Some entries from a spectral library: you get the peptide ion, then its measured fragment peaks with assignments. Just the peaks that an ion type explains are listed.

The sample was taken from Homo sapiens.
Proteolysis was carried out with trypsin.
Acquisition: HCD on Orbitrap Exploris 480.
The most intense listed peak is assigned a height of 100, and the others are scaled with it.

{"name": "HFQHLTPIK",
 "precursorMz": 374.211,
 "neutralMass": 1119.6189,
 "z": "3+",
 "peak_list": [[110.0705, 93, "imm(H)"], [120.0799, 9, "imm(F)"], [129.1014, 88, "y1-H2O"], [130.0855, 64, "y1-NH3"], [147.1117, 100, "y1"], [257.1376, 7, "a2"], [260.1958, 15, "y2"], [275.6288, 20, "b4(2+)"], [285.1323, 15, "b2"], [312.1897, 6, "int. LTP"], [332.1698, 14, "b5(2+)"], [357.2484, 17, "y3"], [382.6937, 37, "b6(2+)"], [395.1797, 20, "b3-H2O"], [396.1681, 6, "b3-NH3"], [413.1901, 16, "b3"], [431.2218, 12, "b7(2+)"], [458.2933, 9, "y4"], [522.2511, 10, "a4"], [550.2481, 41, "b4"], [746.3627, 6, "b6-H2O"]]}
Estimated probability: 0.99